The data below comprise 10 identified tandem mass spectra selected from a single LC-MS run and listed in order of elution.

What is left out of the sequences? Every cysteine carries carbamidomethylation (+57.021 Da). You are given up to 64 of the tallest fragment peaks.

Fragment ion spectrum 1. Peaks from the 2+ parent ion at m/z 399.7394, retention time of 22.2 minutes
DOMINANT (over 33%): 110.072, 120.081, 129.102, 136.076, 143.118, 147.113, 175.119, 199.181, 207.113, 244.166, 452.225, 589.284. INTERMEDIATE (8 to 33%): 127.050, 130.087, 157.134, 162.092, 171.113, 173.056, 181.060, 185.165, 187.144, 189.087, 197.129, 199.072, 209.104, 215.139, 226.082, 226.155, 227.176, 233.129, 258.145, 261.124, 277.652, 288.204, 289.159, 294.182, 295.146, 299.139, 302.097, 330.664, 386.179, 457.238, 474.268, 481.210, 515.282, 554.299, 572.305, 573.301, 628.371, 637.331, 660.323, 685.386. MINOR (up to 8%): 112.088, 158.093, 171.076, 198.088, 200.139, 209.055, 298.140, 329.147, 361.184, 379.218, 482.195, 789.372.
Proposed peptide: LIVNDPK - 0.90
Interpreted peaks:
m/z 129.102: y1-18
m/z 130.087: y1-17
m/z 147.113: y1
m/z 199.181: a2
m/z 226.155: y2-18
m/z 227.176: b2
m/z 244.166: y2
m/z 277.652: y5-18^2
m/z 554.299: y5-18
m/z 572.305: y5
m/z 685.386: y6

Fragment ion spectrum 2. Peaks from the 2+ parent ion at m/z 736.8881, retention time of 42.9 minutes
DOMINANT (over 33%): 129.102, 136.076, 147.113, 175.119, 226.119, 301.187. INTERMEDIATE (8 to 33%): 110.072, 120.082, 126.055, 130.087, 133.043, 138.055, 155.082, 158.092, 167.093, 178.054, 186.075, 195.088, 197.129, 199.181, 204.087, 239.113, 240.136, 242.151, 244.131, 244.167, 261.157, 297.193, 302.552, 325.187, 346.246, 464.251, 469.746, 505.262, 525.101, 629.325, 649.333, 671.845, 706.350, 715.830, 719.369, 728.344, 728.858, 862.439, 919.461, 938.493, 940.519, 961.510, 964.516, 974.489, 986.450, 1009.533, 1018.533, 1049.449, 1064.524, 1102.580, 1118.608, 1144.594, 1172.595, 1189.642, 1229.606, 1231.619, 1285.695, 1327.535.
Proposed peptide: RITCPPNVAYGPK - 0.90
Interpreted peaks:
m/z 129.102: y1-18
m/z 130.087: y1-17
m/z 133.043: imm C(cam)
m/z 136.076: imm Y
m/z 147.113: y1
m/z 244.167: y2
m/z 301.187: y3
m/z 464.251: y4
m/z 469.746: b8^2
m/z 505.262: b9^2
m/z 938.493: b8
m/z 1009.533: b9
m/z 1144.594: a10
m/z 1172.595: b10
m/z 1229.606: b11

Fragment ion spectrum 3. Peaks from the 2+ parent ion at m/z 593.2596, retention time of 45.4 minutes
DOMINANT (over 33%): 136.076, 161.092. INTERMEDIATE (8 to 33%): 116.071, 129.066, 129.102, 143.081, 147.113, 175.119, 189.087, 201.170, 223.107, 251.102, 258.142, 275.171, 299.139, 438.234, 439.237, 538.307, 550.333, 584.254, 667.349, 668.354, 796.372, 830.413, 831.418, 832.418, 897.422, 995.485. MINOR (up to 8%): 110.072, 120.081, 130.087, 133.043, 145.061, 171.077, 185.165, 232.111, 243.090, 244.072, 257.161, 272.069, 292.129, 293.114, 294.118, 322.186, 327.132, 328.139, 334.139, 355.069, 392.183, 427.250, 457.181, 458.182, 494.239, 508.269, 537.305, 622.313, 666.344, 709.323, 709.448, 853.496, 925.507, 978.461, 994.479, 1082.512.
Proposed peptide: QCTSSNWFR - 0.90
Interpreted peaks:
m/z 120.081: imm F
m/z 133.043: imm C(cam)
m/z 175.119: y1
m/z 272.069: b2-17
m/z 322.186: y2
m/z 508.269: y3
m/z 584.254: parent-18^2
m/z 622.313: y4
m/z 796.372: y6
m/z 897.422: y7

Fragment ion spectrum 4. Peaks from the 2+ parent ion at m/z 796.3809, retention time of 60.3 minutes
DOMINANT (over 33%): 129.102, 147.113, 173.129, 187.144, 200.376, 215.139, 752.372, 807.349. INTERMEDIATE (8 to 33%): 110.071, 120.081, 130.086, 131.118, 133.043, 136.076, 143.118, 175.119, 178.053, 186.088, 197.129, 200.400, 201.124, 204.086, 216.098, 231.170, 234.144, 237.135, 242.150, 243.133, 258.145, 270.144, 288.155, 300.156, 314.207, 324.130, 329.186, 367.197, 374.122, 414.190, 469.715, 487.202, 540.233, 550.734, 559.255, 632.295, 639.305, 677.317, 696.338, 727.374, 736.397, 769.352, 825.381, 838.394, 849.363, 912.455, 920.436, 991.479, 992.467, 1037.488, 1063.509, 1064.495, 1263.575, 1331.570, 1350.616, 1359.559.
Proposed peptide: LEEDLALSDDTNQK at M+1 - 0.90
Interpreted peaks:
m/z 129.102: y1-18
m/z 130.086: y1-17
m/z 147.113: y1
m/z 215.139: a2
m/z 243.133: b2
m/z 258.145: y2-17
m/z 300.156: internal DLA
m/z 374.122: internal EED
m/z 487.202: b4
m/z 807.349: y7
m/z 920.436: y8
m/z 991.479: y9
m/z 1331.570: y12-17

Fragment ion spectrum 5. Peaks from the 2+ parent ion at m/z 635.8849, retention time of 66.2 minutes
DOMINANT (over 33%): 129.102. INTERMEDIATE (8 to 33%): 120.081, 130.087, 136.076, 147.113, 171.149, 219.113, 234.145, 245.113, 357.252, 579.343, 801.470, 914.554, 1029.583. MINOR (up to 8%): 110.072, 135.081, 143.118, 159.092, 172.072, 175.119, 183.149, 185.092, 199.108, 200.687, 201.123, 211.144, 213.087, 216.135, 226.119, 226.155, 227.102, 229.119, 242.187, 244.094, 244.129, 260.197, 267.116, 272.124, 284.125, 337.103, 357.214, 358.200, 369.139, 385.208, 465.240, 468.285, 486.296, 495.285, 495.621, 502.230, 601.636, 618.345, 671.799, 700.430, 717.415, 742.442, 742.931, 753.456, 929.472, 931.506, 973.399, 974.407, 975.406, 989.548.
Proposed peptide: IKDLTTLEPLK - 0.99
Interpreted peaks:
m/z 129.102: y1-18
m/z 130.087: y1-17
m/z 147.113: y1
m/z 242.187: b2
m/z 260.197: y2
m/z 357.214: b3
m/z 357.252: y3
m/z 468.285: y4-18
m/z 486.296: y4
m/z 579.343: y10^2
m/z 700.430: y6
m/z 801.470: y7
m/z 914.554: y8
m/z 1029.583: y9

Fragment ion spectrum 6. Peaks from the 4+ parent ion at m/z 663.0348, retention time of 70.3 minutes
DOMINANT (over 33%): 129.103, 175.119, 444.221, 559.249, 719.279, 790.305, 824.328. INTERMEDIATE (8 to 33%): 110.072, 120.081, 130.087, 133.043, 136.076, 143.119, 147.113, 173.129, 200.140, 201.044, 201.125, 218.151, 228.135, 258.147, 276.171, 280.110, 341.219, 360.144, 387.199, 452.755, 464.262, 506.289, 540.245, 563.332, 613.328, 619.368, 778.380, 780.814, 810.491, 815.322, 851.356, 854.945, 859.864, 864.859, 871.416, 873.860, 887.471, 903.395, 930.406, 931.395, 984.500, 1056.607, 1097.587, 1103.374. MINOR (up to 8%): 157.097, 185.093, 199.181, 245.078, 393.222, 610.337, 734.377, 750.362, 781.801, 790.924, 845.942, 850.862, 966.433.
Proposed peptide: CFNCAECHRPLDSVLACDGPDR - 0.90
Interpreted peaks:
m/z 110.072: imm H
m/z 120.081: imm F
m/z 133.043: a1
m/z 175.119: y1
m/z 280.110: a2
m/z 360.144: y6^2
m/z 387.199: y3
m/z 444.221: y4
m/z 559.249: y5
m/z 719.279: y6
m/z 780.814: b12^2
m/z 815.322: b13-18^2
m/z 824.328: b13^2
m/z 864.859: b14-18^2
m/z 873.860: b14^2
m/z 903.395: y8
m/z 930.406: b15^2

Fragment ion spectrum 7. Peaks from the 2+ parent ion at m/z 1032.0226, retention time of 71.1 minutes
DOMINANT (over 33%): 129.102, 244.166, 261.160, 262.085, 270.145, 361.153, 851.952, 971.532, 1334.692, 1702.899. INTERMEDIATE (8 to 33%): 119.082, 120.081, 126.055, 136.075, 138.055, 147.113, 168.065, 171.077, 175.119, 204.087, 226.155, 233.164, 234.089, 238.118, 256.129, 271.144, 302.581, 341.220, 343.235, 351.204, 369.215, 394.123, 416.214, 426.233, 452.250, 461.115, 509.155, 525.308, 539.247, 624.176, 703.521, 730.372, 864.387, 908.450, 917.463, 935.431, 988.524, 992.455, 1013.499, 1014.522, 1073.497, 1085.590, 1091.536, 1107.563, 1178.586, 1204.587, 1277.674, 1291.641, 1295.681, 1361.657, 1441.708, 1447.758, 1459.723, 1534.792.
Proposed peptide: TCVPASIGVAAQNCYKVPK - 0.99
Interpreted peaks:
m/z 129.102: y1-18
m/z 136.075: imm Y
m/z 147.113: y1
m/z 226.155: y2-18
m/z 234.089: a2
m/z 238.118: internal PAS-18
m/z 244.166: y2
m/z 256.129: internal PAS
m/z 262.085: b2
m/z 341.220: internal IGVA
m/z 343.235: y3
m/z 361.153: b3
m/z 369.215: internal PASI
m/z 426.233: internal PASIG
m/z 851.952: y16^2
m/z 1107.563: y9
m/z 1178.586: y10
m/z 1277.674: y11
m/z 1334.692: y12
m/z 1447.758: y13
m/z 1534.792: y14
m/z 1702.899: y16

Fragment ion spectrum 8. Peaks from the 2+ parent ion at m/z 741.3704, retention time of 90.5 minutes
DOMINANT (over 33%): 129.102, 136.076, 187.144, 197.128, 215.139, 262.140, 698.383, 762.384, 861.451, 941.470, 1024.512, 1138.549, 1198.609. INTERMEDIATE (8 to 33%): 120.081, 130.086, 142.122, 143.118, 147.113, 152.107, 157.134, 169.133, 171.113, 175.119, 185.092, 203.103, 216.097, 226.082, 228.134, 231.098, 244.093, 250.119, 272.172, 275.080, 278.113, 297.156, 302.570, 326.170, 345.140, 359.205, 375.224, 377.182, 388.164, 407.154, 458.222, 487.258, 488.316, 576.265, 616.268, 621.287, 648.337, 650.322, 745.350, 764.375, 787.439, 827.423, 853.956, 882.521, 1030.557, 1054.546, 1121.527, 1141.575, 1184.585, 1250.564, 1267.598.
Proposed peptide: LTENYVNCLLDK - 0.99
Interpreted peaks:
m/z 129.102: y1-18
m/z 130.086: y1-17
m/z 136.076: imm Y
m/z 147.113: y1
m/z 187.144: a2
m/z 197.128: b2-18
m/z 203.103: internal TE-28
m/z 215.139: b2
m/z 216.097: internal EN-28
m/z 226.082: internal EN-18
m/z 231.098: internal TE
m/z 244.093: internal EN
m/z 250.119: internal NY-28
m/z 262.140: y2
m/z 275.080: internal NC
m/z 278.113: internal NY
m/z 326.170: b3-18
m/z 345.140: internal TEN
m/z 375.224: y3
m/z 377.182: internal NYV
m/z 388.164: internal NCL
m/z 407.154: internal ENY
m/z 458.222: b4
m/z 621.287: b5
m/z 648.337: y5
m/z 745.350: y6-17
m/z 762.384: y6
m/z 861.451: y7
m/z 1024.512: y8
m/z 1121.527: y9-17
m/z 1138.549: y9
m/z 1250.564: y10-17
m/z 1267.598: y10

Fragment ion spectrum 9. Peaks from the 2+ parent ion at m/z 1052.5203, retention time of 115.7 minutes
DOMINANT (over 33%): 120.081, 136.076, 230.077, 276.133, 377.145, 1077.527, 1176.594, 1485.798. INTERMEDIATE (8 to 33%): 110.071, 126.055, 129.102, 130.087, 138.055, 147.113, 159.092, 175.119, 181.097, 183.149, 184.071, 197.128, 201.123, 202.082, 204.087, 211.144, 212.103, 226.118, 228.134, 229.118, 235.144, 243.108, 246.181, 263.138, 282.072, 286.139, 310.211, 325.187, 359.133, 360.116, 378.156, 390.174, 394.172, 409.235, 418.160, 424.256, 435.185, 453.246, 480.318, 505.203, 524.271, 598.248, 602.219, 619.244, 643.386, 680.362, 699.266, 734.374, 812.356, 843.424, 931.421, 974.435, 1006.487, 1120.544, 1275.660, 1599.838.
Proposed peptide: NDFQNPLVVAYYGVDYVK - 0.99
Interpreted peaks:
m/z 120.081: imm F
m/z 129.102: y1-18
m/z 130.087: y1-17
m/z 136.076: imm Y
m/z 147.113: y1
m/z 183.149: internal PL-28
m/z 202.082: a2
m/z 211.144: internal PL
m/z 212.103: internal NP
m/z 230.077: b2
m/z 235.144: internal YV-28
m/z 243.108: internal QN
m/z 246.181: y2
m/z 263.138: internal YV
m/z 276.133: internal FQ
m/z 310.211: internal PLV
m/z 325.187: internal NPL
m/z 359.133: b3-18
m/z 360.116: b3-17
m/z 377.145: b3
m/z 390.174: internal FQN
m/z 424.256: internal NPLV
m/z 435.185: internal YGVD
m/z 453.246: internal QNPL
m/z 480.318: internal PLVVA
m/z 505.203: b4
m/z 524.271: y4
m/z 602.219: b5-17
m/z 619.244: b5
m/z 680.362: y6
m/z 699.266: b6-17
m/z 812.356: b7-17
m/z 843.424: y7
m/z 1006.487: y8
m/z 1077.527: y9
m/z 1176.594: y10
m/z 1275.660: y11
m/z 1485.798: y13
m/z 1599.838: y14

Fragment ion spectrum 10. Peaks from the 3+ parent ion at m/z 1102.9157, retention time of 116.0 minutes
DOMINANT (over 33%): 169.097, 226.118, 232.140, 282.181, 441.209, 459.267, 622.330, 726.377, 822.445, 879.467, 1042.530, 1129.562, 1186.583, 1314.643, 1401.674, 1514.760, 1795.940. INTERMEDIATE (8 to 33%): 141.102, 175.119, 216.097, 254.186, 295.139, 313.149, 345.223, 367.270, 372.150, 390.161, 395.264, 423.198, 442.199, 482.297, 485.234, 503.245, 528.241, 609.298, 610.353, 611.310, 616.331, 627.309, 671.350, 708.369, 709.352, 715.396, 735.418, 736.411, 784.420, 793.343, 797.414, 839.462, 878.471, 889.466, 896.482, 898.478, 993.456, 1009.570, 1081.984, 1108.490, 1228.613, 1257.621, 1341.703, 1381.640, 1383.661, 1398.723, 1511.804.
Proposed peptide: GIPQSQSVVLSSSQIPAILSGAGSYGSLYNLGR - 0.99
Interpreted peaks:
m/z 141.102: internal PA-28
m/z 169.097: internal PA
m/z 175.119: y1
m/z 216.097: internal QS
m/z 226.118: internal PQ
m/z 232.140: y2
m/z 282.181: internal IPA
m/z 295.139: internal PQS-18
m/z 313.149: internal PQS
m/z 345.223: y3
m/z 390.161: internal SSSQ
m/z 395.264: internal IPAI
m/z 441.209: internal PQSQ
m/z 459.267: y4
m/z 482.297: internal PAILS
m/z 528.241: internal PQSQS
m/z 611.310: b6
m/z 622.330: y5
m/z 627.309: internal PQSQSV
m/z 735.418: y6
m/z 797.414: b8
m/z 822.445: y7
m/z 878.471: b9-18
m/z 879.467: y8
m/z 889.466: y18-18^2
m/z 896.482: b9
m/z 898.478: y18^2
m/z 1009.570: b10
m/z 1042.530: y9
m/z 1129.562: y10
m/z 1186.583: y11
m/z 1257.621: y12
m/z 1314.643: y13
m/z 1383.661: y14-18
m/z 1398.723: b14
m/z 1401.674: y14
m/z 1511.804: b15
m/z 1514.760: y15
m/z 1795.940: y18

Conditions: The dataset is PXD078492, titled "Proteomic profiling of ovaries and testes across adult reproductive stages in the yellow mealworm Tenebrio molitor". The sample under study is from Tenebrio molitor. Sample details: material: ovary; time: 1 days post-eclosion. The enzyme used for digestion was trypsin. Fragmentation by HCD; spectra measured on Q Exactive HF.